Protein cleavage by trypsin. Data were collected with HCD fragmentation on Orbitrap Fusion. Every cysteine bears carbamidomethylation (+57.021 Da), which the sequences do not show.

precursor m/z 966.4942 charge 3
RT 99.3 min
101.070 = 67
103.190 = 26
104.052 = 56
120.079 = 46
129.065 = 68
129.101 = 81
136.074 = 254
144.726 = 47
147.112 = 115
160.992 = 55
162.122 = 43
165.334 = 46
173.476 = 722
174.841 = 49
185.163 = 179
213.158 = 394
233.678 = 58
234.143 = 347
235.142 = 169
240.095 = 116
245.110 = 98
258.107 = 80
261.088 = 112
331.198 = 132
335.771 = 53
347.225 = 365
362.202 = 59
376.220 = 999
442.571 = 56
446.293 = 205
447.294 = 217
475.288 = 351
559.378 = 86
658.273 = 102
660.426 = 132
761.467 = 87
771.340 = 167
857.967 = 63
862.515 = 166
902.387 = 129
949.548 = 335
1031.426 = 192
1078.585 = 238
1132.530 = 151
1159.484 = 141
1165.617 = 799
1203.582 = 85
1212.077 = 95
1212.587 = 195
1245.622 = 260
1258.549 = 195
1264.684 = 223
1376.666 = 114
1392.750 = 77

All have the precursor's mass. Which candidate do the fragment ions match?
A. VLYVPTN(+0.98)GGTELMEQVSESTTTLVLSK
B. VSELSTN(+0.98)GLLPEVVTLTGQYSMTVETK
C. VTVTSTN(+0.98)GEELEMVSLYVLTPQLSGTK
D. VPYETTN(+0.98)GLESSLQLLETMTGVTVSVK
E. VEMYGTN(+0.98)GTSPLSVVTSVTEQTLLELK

It's A: VLYVPTN(+0.98)GGTELMEQVSESTTTLVLSK.

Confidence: 90%
Fragment annotation:
b(3) 376.220
y(11) 1165.617
b(2) 213.158
y(3) 347.225
b(4) 475.288
y(2) 234.143
y(9) 949.548
b(12) 1245.622
immonium Y 136.074
y(10) 1078.585
y(12) 1264.684
a(4) 447.294
y(4) 446.293
y(23) 2+ isotope 1212.587
a(2) 185.163
y(8) 862.515
b(11) 1132.530
y(6) 660.426
EQ-H2O internal 240.095
y(1) 147.112
b(13) 1376.666
ME internal 261.088
y(23) 2+ 1212.077
y(7) 761.467
y(5) 559.378
y(23)-NH3 2+ 1203.582
y(1)-H2O 129.101
EQ internal 258.107
y(13) 1392.750
immonium Q 101.070
immonium M 104.052